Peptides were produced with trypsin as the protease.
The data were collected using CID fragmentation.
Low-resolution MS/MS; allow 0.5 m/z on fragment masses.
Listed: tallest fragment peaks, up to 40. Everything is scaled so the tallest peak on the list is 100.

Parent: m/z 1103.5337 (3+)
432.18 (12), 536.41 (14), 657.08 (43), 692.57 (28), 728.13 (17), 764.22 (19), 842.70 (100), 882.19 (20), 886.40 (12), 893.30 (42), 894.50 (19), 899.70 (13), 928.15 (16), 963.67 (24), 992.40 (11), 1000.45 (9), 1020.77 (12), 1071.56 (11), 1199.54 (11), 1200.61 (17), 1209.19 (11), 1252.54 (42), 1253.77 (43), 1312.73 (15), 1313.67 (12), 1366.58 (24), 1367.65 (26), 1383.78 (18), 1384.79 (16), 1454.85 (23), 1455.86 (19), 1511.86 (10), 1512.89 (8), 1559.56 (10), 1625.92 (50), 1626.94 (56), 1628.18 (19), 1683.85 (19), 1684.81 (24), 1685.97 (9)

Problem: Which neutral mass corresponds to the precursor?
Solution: Mass (neutral) 3307.579 Da, computed as (m/z − 1.00728) × 3.

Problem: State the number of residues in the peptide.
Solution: 28 residues in total.

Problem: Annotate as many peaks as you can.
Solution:
y6+	764.22
y7+	893.30
y8+	992.40
y10+	1252.54
y11+	1366.58
y14+	1683.85
y14++	842.70
y15++	899.70
y16++	928.15
y17++	963.67
b6+	886.40
b7+	1000.45
b8+	1071.56
b8++	536.41
b9+	1199.54
b10+	1312.73
b10++	657.08
b11+	1383.78
b11++	692.57
b12+	1454.85
b12++	728.13
b13+	1511.86
b14+	1625.92
y7+ M+1	894.50
b10+ M+1	1313.67
b11+ M+1	1384.79
b12+ M+1	1455.86
b13+ M+1	1512.89
b14+ M+1	1626.94
y14+ M+1	1684.81

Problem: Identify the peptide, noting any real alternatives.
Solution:
  [TMT6plex]-SVDNQLNAQLAAGNPGYNPYVEC[Carbamidomethyl]QDSVR (prob. 99%)